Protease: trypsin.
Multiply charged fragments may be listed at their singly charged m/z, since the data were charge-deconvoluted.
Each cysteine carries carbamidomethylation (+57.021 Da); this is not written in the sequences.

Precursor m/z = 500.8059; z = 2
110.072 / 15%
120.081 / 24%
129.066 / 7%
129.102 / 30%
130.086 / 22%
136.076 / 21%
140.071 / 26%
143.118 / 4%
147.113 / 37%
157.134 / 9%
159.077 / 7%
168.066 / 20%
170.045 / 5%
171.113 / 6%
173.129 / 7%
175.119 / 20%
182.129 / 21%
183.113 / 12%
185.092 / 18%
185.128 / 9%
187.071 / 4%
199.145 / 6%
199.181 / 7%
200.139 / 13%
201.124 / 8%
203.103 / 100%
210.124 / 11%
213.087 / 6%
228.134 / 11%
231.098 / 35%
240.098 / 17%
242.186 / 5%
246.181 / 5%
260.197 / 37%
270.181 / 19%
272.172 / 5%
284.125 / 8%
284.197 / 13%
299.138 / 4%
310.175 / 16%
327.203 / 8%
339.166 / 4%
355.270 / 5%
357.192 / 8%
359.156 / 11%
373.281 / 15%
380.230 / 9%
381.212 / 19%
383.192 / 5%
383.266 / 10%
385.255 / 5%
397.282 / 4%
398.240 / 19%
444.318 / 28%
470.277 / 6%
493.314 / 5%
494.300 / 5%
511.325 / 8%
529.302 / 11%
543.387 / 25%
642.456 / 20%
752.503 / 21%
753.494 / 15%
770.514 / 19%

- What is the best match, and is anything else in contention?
  TEQVVAILK
Confidence: firm

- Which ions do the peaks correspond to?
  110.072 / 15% [?]
120.081 / 24% [?]
129.066 / 7% [?]
129.102 / 30% [y1-H2O]
130.086 / 22% [y1-NH3]
136.076 / 21% [?]
140.071 / 26% [?]
143.118 / 4% [?]
147.113 / 37% [y1]
157.134 / 9% [?]
159.077 / 7% [?]
168.066 / 20% [?]
170.045 / 5% [?]
171.113 / 6% [?]
173.129 / 7% [?]
175.119 / 20% [?]
182.129 / 21% [?]
183.113 / 12% [?]
185.092 / 18% [?]
185.128 / 9% [?]
187.071 / 4% [?]
199.145 / 6% [?]
199.181 / 7% [?]
200.139 / 13% [?]
201.124 / 8% [?]
203.103 / 100% [a2]
210.124 / 11% [?]
213.087 / 6% [b2-H2O]
228.134 / 11% [?]
231.098 / 35% [b2]
240.098 / 17% [?]
242.186 / 5% [y2-H2O]
246.181 / 5% [?]
260.197 / 37% [y2]
270.181 / 19% [internal VVA]
272.172 / 5% [?]
284.125 / 8% [?]
284.197 / 13% [internal VAI]
299.138 / 4% [?]
310.175 / 16% [?]
327.203 / 8% [internal QVV]
339.166 / 4% [?]
355.270 / 5% [y3-H2O]
357.192 / 8% [?]
359.156 / 11% [b3]
373.281 / 15% [y3]
380.230 / 9% [?]
381.212 / 19% [?]
383.192 / 5% [?]
383.266 / 10% [internal VVAI]
385.255 / 5% [?]
397.282 / 4% [internal VAIL]
398.240 / 19% [internal QVVA]
444.318 / 28% [y4]
470.277 / 6% [?]
493.314 / 5% [?]
494.300 / 5% [?]
511.325 / 8% [?]
529.302 / 11% [?]
543.387 / 25% [y5]
642.456 / 20% [y6]
752.503 / 21% [?]
753.494 / 15% [y7-NH3]
770.514 / 19% [y7]

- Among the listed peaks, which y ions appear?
  y1, y2, y3, y4, y5, y6 and y7.

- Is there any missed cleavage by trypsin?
  None.

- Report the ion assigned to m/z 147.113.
  The m/z 147.113 peak is y1, meaning the last residue (K), charge 1+.

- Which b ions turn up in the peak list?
  b2 and b3.